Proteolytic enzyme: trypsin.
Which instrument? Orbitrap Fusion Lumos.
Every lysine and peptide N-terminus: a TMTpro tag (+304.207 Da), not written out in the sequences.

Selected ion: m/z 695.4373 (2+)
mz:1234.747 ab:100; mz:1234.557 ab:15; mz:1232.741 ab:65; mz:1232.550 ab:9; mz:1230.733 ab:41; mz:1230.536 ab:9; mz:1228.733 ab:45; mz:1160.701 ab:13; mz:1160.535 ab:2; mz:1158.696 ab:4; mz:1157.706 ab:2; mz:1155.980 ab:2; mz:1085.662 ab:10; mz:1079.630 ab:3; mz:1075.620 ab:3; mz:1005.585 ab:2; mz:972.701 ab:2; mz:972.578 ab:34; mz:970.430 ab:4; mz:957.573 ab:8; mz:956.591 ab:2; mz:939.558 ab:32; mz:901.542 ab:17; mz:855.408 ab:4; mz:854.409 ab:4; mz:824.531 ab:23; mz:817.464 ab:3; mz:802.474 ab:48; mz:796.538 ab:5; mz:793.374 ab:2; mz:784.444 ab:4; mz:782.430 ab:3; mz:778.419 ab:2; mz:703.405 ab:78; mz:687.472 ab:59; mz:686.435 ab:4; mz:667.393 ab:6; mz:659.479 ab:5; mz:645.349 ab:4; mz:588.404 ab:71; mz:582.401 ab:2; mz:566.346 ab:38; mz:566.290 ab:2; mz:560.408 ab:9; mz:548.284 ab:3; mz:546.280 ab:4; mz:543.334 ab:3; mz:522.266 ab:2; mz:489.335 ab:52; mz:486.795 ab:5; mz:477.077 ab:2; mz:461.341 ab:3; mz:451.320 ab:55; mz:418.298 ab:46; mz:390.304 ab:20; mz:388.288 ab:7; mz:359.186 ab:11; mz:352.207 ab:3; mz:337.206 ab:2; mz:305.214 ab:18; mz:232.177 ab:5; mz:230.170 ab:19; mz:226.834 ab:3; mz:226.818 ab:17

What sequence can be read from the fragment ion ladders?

For precursor m/z 695.4373 and charge 2+: neutral mass 1388.860 Da.

y series, reading in from the C-terminus, initial value water plus a proton (19.018):
y1 451.320: +432.302 = K(+304.21)
y2 566.346: +115.026 = D
y3 703.405: +137.059 = H
y4 802.474: +99.069 = V
y5 901.542: +99.068 = V
y6 972.578: +71.036 = A
From the final y ion to the whole peptide (MH+): 417.29 = L/I with the terminal +304.21

Take a proton (1.007) as the start and read the b series from the N-terminus:
b1 418.298: +417.291 = L/I with the terminal +304.21
b2 489.335: +71.037 = A
b3 588.404: +99.069 = V
b4 687.472: +99.068 = V
b5 824.531: +137.059 = H
b6 939.558: +115.027 = D
From the final b ion to the full peptide (MH+, water subtracted): 432.30 = K(+304.21)

So the match is LAVVHDK, and its mass works out to 1388.864 Da. Note that the steps do not separate L from I.

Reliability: 99%
Identified fragments: y1 451.320, y2 566.346, y3 703.405, y4 802.474, y5 901.542, y6 972.578, y6 2+ 486.795, b1 418.298, b2 489.335, b3 588.404, b4 687.472, b5 824.531, b6 939.558, a1 390.304, a2 461.341, a3 560.408, a4 659.479, a5 796.538, prec-H2O 2+ 686.435, whole tag 305.214